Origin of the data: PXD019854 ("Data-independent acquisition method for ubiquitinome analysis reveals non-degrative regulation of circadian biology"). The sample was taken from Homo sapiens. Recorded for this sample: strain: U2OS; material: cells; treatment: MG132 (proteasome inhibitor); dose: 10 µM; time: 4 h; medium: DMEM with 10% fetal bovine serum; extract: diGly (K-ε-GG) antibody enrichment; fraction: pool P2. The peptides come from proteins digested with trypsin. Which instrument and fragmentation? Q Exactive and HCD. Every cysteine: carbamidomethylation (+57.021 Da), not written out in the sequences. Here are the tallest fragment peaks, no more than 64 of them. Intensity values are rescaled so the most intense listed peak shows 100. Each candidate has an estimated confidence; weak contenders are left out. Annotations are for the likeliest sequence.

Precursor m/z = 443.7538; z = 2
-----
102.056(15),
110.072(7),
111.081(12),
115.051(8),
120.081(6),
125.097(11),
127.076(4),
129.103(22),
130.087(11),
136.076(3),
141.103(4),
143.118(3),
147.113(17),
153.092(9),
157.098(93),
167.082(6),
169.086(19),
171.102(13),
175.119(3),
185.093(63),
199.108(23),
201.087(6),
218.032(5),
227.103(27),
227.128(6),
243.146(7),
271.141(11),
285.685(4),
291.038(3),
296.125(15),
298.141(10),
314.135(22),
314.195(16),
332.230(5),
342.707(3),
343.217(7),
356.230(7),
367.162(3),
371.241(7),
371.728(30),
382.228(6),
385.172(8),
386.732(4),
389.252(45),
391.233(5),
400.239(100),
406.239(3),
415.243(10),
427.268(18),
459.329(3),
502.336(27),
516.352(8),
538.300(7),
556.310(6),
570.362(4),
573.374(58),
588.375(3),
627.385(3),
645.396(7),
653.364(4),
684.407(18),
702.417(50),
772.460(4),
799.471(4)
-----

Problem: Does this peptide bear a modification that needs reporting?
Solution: Yes. Modification(s): a diglycine remnant of ubiquitin on K6.

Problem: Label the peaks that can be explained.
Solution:
147.11: y1 +K
389.25: y2 +K(gg)
502.34: y3 +L
573.37: y4 +A
702.42: y5 +E
799.47: y6 +P
400.24: y6++
185.09: b2 +SP
314.14: b3 +E
385.17: b4 +A
129.10: y1-H2O
130.09: y1-NH3
371.24: y2-H2O
684.41: y5-H2O
342.71: y5-H2O++
391.23: y6-H2O++
167.08: b2-H2O
296.13: b3-H2O
367.16: b4-H2O
157.10: a2
199.11: int. PE-CO
201.09: int. EA
227.10: int. PE
298.14: int. PEA
356.23: int. LK(gg)
427.27: int. ALK(gg)
556.31: int. EALK(gg)
653.36: int. PEALK(gg)
102.06: imm. E

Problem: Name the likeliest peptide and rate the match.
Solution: SPEALK(gg)K, probability 99%

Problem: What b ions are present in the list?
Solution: b2, b3 and b4.

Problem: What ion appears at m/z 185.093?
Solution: The ion at m/z 185.093 is b2, corresponding to the first 2 residues (SP), charge 1+.

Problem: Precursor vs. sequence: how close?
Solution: Theory gives m/z 443.7533; the error is then +1.2 ppm.